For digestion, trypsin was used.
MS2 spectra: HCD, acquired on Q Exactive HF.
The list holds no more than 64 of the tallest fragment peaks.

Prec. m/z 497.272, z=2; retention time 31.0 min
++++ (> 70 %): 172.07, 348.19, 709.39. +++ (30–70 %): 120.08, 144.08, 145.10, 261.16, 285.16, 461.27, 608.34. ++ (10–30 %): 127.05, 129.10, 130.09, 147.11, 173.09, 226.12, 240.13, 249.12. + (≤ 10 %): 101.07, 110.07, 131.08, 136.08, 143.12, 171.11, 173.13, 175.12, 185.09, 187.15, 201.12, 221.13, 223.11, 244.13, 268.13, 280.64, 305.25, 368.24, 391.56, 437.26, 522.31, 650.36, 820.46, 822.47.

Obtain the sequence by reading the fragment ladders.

Given a precursor m/z of 497.272 and a charge of 2+, the neutral mass equals 992.529 Da.

y series (read from the C-terminus; start 19.018, water plus a proton):
y1 147.11: +128.09 = K
y ion 261.16: +114.05 = a mass that would fit N, or G + G
y ion 348.19: +87.03 = S
y ion 461.27: +113.08 = L/I
y ion 608.34: +147.07 = F
y ion 709.39: +101.05 = T
y ion 822.47: +113.08 = L/I
Subtracting the last y ion from MH+: 171.07 = a gap that may be G + N (this step gives no order)

b ladder, starting at 1.007 for a proton, read from the N-terminus:
b2 172.07: +171.06 = a gap that may be G + N (this step gives no order)
b3 285.16: +113.09 = L/I

What the steps support is [171.06 Da]LTFLS[114.05 Da]K; they leave the rest open. Each L may be isoleucine.

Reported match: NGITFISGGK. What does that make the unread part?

The gap of 171.06 is NG, calculated 171.064.
The gap of 114.05 is GG, calculated 114.043.
The peptide's calculated mass is 992.529 Da.

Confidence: very strong, 99%
Peaks accounted for: y1 at 147.11 | y3 at 261.16 | y4 at 348.19 | y5 at 461.27 | y6 at 608.34 | y7 at 709.39 | y8 at 822.47 | b2 at 172.07 | b3 at 285.16 | y1-H2O at 129.10 | y1-NH3 at 130.09 | y3-NH3 at 244.13 | b3-NH3 at 268.13 | a2 at 144.08 | internal-GI-CO at 143.12 | internal-GI at 171.11 | internal-IS-CO at 173.13 | internal-IS at 201.12 | internal-TF-CO at 221.13 | internal-TF at 249.12 | imm(F) at 120.08